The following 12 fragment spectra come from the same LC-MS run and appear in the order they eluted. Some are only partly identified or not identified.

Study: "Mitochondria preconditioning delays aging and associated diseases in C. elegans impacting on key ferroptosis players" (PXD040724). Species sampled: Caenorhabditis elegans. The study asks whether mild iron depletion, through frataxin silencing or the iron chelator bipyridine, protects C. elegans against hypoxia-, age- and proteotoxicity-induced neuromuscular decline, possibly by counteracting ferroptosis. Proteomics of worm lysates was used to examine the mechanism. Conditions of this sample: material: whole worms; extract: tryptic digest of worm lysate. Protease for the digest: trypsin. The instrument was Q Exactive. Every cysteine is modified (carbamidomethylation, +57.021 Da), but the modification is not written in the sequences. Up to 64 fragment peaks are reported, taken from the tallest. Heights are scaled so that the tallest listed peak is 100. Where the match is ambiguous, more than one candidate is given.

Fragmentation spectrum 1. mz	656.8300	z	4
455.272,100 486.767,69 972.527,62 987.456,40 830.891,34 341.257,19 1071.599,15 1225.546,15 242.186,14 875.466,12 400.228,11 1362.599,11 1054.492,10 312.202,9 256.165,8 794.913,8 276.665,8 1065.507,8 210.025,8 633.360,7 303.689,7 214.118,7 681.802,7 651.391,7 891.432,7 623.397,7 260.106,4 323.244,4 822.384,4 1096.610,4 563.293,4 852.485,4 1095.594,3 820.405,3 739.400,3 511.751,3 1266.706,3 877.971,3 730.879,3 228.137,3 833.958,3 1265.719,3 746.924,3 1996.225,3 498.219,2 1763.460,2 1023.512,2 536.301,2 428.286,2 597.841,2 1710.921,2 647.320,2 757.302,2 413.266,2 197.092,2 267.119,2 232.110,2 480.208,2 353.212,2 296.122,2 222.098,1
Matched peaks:
455.272 → b4+
1225.546 → y10+
400.228 → y3+
1362.599 → y11+
276.665 → b5++
1065.507 → y9+
681.802 → y11++
651.391 → b6+
623.397 → a6+
822.384 → y6+
563.293 → y4+
228.137 → b4++
498.219 → internal-PTDPS
Suggested sequence: RAINPVPTDPSIHCGSVCVYPQR isolated at M+1 (0.90)
Explained intensity: 31%; Bonds covered: 9 of 22; Neutral mass: 2623.291 Da (M+1 peak); Residues whose order the peaks leave open: R1-N4, P7-I12, G15-V17, C18-V19, P21-R23

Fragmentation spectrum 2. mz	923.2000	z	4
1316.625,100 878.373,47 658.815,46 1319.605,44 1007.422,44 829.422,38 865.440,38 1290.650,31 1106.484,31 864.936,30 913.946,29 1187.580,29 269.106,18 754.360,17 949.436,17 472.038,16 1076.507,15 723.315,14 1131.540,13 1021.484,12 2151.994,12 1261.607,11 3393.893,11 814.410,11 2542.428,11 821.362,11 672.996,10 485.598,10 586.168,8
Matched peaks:
1316.625 → y12+
878.373 → y8+
658.815 → y12++
1007.422 → y9+
1106.484 → y10+
1187.580 → b23++
269.106 → b2+
754.360 → b22+++
723.315 → b8+
1021.484 → b12+
821.362 → y7+
672.996 → b20+++
Suggested sequence: MHGGGPSVVAGAPLKHEYLDEN[Deamidated]IPLVEGGCDSNLR (0.60); else MHGGGPSVVAGAPLKHEYLDENIPLVEGGCDSNLR isolated at M+1 (0.30)
Neutral mass: 3688.771 Da

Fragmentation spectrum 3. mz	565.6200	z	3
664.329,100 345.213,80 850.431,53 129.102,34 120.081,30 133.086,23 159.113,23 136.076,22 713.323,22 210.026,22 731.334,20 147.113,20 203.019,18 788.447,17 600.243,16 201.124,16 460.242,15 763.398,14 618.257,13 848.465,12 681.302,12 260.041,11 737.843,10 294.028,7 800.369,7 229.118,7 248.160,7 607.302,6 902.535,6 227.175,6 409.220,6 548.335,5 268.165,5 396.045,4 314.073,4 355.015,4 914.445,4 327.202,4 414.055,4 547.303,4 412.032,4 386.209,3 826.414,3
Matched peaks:
664.329 → y6+
345.213 → y3+
850.431 → y8+
129.102 → y1-H2O+
120.081 → Imm-F
713.323 → b6-H2O+
731.334 → b6+
147.113 → y1+
600.243 → b5-H2O+
201.124 → internal-IS
460.242 → y4+
763.398 → y7+
618.257 → b5+
229.118 → internal-DI
248.160 → y2+
607.302 → y5+
227.175 → internal-II
327.202 → y3-H2O+
826.414 → b7-H2O+
Suggested sequence: ENMKDIISVGFDPTK isolated at M+1 (0.99)
Explained intensity: 66%; Bonds covered: 10 of 14; Neutral mass: 1693.838 Da (M+1 peak); Residues whose order the peaks leave open: E1-D5

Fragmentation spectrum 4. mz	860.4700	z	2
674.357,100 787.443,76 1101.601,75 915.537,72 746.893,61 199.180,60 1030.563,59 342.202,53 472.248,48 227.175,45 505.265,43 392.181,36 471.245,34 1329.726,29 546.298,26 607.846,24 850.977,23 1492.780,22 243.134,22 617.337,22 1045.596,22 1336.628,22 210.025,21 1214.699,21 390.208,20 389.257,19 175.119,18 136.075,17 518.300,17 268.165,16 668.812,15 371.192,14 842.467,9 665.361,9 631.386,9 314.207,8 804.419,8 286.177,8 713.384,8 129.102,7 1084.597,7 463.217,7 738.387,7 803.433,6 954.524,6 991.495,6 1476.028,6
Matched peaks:
674.357 → y8+
787.443 → y9+
1101.601 → y12+
915.537 → y10+
746.893 → y15++
199.180 → a2+
1030.563 → y11+
472.248 → y5-NH3+
227.175 → b2+
505.265 → b4+
392.181 → internal-IYD
546.298 → y6+
607.846 → y13++
850.977 → precursor-H2O++
1492.780 → y15+
617.337 → y7+
1045.596 → b9+
390.208 → y4+
175.119 → y1+
136.075 → Imm-Y
665.361 → y14++
804.419 → b7+
1084.597 → b10-H2O+
463.217 → internal-YDLA
803.433 → y16++
Suggested sequence: LIYDLADKLGAGVGASR isolated at M+1 (0.99)
Explained intensity: 72%; Bonds covered: 13 of 16; Neutral mass: 1718.925 Da (M+1 peak); Residues whose order the peaks leave open: G12-V13, G14-S16

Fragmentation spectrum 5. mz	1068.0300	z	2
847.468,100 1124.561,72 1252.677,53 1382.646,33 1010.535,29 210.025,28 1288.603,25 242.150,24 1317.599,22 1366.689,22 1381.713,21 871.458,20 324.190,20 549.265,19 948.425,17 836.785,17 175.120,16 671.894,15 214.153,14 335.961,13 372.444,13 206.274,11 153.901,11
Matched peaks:
847.468 → y7+
1252.677 → y10+
1010.535 → y8+
1381.713 → y11+
175.120 → y1+
Suggested sequence: ALEEFYEKNYPEFVSLR isolated at M+1 (0.90)
Explained intensity: 36%; Bonds covered: 5 of 16; Neutral mass: 2134.045 Da (M+1 peak); Residues whose order the peaks leave open: A1-Y6, K8-N9, P11-L16

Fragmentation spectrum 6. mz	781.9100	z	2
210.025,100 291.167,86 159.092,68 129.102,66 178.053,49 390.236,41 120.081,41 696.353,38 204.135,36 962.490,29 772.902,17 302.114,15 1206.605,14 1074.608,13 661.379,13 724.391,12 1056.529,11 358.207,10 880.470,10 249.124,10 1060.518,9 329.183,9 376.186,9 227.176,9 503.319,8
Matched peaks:
291.167 → y3+
159.092 → Imm-W
129.102 → y1-H2O+
390.236 → y4+
696.353 → y12++
204.135 → y2+
962.490 → y9+
302.114 → internal-WD
503.319 → y5+
Suggested sequence: GLWDKDWSAIVSGK isolated at M+1 (0.99)
Explained intensity: 54%; Bonds covered: 6 of 13; Neutral mass: 1561.805 Da (M+1 peak); Residues whose order the peaks leave open: G1-L2, W3-K5, D6-A9, G13-K14

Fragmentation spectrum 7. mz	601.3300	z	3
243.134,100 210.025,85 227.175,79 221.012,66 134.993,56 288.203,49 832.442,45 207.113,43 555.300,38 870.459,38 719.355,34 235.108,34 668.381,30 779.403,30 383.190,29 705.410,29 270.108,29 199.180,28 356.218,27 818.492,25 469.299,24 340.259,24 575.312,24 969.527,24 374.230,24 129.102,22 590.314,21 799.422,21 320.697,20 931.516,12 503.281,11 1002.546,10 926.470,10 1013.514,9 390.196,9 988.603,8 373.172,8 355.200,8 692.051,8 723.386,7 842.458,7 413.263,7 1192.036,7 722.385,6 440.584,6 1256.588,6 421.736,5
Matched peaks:
832.442 → y7+
555.300 → b5+
870.459 → b8+
719.355 → y6+
668.381 → b6+
969.527 → b9+
129.102 → y1-H2O+
590.314 → y5+
799.422 → b7+
931.516 → y8+
503.281 → y4+
1002.546 → y9+
390.196 → y3+
373.172 → y3-NH3+
Suggested sequence: GRLNNIMAVIESIQDK isolated at M+1 (0.99)
Explained intensity: 26%; Bonds covered: 9 of 15; Neutral mass: 1800.968 Da (M+1 peak); Residues whose order the peaks leave open: G1-N5, Q14-K16

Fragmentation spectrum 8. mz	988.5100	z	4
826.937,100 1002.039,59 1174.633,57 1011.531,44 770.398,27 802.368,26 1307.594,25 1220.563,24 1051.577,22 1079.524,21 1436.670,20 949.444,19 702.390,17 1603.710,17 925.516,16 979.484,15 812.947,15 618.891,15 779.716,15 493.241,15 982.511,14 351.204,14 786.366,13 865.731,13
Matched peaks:
826.937 → b14++
1002.039 → b18-H2O++
1174.633 → b21++
770.398 → b13++
802.368 → y14++
1307.594 → y11+
1220.563 → y10+
1051.577 → b19-H2O++
949.444 → y7+
1603.710 → y14+
493.241 → b8++
786.366 → y6+
Suggested sequence: IRQEYSAHLIVDNLPVATVIN[Deamidated]PAQSGDVYYDLGYR (0.35); else IRQEYSAHLIVDNLPVATVINPAQSGDVYYDLGYR isolated at M+1 (0.20)
Neutral mass: 3950.011 Da

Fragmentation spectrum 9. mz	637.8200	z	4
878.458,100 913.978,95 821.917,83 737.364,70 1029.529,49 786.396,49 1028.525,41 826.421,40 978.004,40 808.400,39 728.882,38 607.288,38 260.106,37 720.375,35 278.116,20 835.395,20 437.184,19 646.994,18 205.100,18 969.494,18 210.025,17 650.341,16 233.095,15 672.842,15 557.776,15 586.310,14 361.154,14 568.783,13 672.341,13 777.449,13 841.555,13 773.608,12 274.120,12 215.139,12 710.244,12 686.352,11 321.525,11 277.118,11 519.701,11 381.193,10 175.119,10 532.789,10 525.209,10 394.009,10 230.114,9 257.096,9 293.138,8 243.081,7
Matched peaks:
878.458 → y14++
913.978 → y15++
821.917 → y13++
786.396 → y12++
1028.525 → y17++
978.004 → y16++
728.882 → y11++
260.106 → b2+
720.375 → y11-NH3++
205.100 → internal-TM-CO
969.494 → y16-NH3++
233.095 → internal-TM
672.842 → y10++ iso1
361.154 → b3+
672.341 → y10++
175.119 → y1+
230.114 → internal-TQ
Suggested sequence: VCTMTQALADIHNFIQQMNRR isolated at M+1 (0.99)
Explained intensity: 52%; Bonds covered: 11 of 20; Neutral mass: 2547.251 Da (M+1 peak); Residues whose order the peaks leave open: V1-C2, H12-R20

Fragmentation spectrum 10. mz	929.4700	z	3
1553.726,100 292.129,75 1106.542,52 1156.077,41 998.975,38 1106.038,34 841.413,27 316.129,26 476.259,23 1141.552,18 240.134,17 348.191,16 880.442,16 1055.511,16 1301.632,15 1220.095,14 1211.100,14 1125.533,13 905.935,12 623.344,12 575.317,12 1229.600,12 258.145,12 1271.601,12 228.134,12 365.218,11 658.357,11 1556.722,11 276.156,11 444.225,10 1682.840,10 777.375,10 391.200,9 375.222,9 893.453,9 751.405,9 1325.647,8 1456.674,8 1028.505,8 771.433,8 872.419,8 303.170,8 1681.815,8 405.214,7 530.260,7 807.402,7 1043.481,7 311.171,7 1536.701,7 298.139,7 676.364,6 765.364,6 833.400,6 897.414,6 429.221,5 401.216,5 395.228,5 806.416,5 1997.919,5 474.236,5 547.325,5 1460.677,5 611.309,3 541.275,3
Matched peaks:
1553.726 → y12+
292.129 → internal-YQ
1106.542 → y17++ iso1
998.975 → y15++
1106.038 → y17++
841.413 → y13++
316.129 → internal-WE
1141.552 → y9+
348.191 → b3+
880.442 → y7+
1055.511 → y16++
1211.100 → y19-NH3++
905.935 → y14++
623.344 → y5+
575.317 → b5+
258.145 → y2-H2O+
228.134 → internal-QV
658.357 → b6-H2O+
276.156 → y2+
444.225 → internal-WEK
777.375 → y12++
391.200 → internal-YQV
375.222 → y3+
751.405 → y6+
1456.674 → y11+
771.433 → b7-H2O+
303.170 → y5-H2O++
1681.815 → y13+
405.214 → internal-LYQ
530.260 → internal-TIWE
1536.701 → y12-NH3+
676.364 → b6+
897.414 → y14-NH3++
401.216 → internal-TIW
547.325 → a5+
541.275 → internal-WEKP
Suggested sequence: ALYQVTIWEKPWENFEQFTVEK isolated at M+1 (0.99)
Explained intensity: 69%; Bonds covered: 14 of 21; Neutral mass: 2785.388 Da (M+1 peak); Residues whose order the peaks leave open: A1-Y3, Q4-V5, W12-E13, N14-F15, F18-T19, E21-K22

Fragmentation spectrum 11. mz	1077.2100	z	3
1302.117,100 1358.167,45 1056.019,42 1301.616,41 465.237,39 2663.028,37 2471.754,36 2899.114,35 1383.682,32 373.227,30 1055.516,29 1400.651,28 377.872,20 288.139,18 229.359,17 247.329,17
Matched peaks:
1302.117 → y21++ iso1
1358.167 → y22++
1056.019 → y17++ iso1
1301.616 → y21++
465.237 → y4+
1055.516 → y17++
1400.651 → y11+
288.139 → b3+
Suggested sequence: MVGILLSEYIPNTLFHHIYMYDLGNFK isolated at M+1 (0.60)
Neutral mass: 3228.608 Da (M+1 peak)

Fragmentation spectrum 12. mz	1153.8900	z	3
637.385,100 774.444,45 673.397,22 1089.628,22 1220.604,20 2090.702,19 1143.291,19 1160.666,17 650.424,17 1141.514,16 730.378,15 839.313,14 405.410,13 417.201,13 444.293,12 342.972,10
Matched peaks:
774.444 → y8+
673.397 → y7+
1089.628 → y11+
1160.666 → y12+
444.293 → y4+
Suggested sequence: YNLGGMSQYNPDYDIFWSFATTLTSAAGVLR isolated at M+1 (0.50); else YN[Deamidated]LGGMSQYNPDYDIFWSFATTLTSAAGVLR (0.05)
Neutral mass: 3458.648 Da (M+1 peak)